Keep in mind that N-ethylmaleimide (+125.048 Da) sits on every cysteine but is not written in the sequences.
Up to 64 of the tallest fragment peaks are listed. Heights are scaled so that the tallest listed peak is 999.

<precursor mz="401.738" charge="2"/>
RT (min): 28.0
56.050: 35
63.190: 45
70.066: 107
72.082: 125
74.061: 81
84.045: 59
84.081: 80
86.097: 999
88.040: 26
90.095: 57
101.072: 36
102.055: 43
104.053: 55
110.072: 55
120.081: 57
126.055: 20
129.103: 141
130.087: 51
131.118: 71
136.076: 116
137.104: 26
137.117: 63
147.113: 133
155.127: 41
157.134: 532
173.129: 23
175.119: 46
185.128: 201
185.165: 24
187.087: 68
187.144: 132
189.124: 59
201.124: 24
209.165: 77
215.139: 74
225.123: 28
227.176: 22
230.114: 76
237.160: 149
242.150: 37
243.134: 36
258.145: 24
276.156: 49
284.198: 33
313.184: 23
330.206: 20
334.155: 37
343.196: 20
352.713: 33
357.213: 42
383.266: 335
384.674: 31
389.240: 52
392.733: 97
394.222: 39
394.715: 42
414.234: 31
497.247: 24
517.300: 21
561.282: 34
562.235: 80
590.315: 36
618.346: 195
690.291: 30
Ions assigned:
  147.113 y(1) +K
  276.156 y(2) +E
  389.240 y(3) +I
  517.300 y(4) +Q
  618.346 y(5) +T
  185.128 b(2) +AL
  414.234 b(4) +TQ
  129.103 y(1)-H2O
  130.087 y(1)-NH3
  258.145 y(2)-H2O
  357.213 y(6)-H2O++
  157.134 a(2)
  392.733 prec-H2O++
  187.144 int(LT-CO)
  215.139 int(LT)
  225.123 int(IE-H2O)
  230.114 int(TQ)
  242.150 int(QI)
  243.134 int(IE)
  343.196 int(LTQ)
  74.061 Imm-T
  84.045 Imm-E-H2O
  84.081 Imm-K-NH3
  86.097 Imm-L/I
  101.072 Imm-Q
  102.055 Imm-E
Candidates, best first:
#1 ALTQIEK	firm
Calculated monoisotopic mass: 801.4596 Da; Bond coverage: 5 of 6; Observed mass: 801.461 Da; Order not fixed by the main ion series: A1-L2

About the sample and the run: The sample derives from Drosophila melanogaster. Recorded for this sample: strain: S2R+; material: cells; silac mix: Hakai knockdown (heavy) vs lacZ control knockdown (light), forward. Protein cleavage by trypsin. Recorded with HCD fragmentation (instrument: Q Exactive Plus).